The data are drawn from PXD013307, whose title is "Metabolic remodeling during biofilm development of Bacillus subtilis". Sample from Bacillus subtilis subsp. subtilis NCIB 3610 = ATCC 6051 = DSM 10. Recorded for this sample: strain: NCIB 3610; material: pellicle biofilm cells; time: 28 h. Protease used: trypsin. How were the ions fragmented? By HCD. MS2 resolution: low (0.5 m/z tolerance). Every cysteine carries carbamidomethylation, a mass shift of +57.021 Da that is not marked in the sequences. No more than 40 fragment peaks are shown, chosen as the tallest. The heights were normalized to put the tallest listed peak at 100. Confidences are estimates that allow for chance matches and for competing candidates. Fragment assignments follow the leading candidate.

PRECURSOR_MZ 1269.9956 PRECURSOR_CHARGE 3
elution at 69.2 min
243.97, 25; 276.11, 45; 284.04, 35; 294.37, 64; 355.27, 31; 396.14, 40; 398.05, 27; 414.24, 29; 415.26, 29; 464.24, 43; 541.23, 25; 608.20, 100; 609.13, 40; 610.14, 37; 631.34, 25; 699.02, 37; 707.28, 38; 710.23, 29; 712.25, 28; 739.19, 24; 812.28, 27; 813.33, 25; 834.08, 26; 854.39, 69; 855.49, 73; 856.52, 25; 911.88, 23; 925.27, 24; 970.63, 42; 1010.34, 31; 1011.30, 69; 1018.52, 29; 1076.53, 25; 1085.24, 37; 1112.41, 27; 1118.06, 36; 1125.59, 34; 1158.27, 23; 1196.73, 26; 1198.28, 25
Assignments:
- 294.37: y2 +FK
- 464.24: y4 +GI
- 608.20: y6 +GS
- 707.28: y7 +V
- 854.39: y8 +F
- 1010.34: y10 +GV
- 1125.59: y11 +D
- 1196.73: y12 +A
- 414.24: b4
- 355.27: b7++ +PVV
- 970.63: b9 +NF
- 1112.41: b11 +AA
- 699.02: b15++
- 1018.52: b22++
- 284.04: b3-NH3
- 396.14: b4-H2O
- 276.11: y2-H2O or y5++
- 609.13: y6 isotope
Likeliest peptide: DGKLPVVNFAAGGVATPADAALM[Oxidation]MQLGADGVFVGSGIFK - 50%; DGKLPVVNFAAGGVATPADAALMM[Oxidation]QLGADGVFVGSGIFK - 35%
Same sequence; the site is what is uncertain.
Taxon: Bacillus subtilis | Observed mass: 3806.965 Da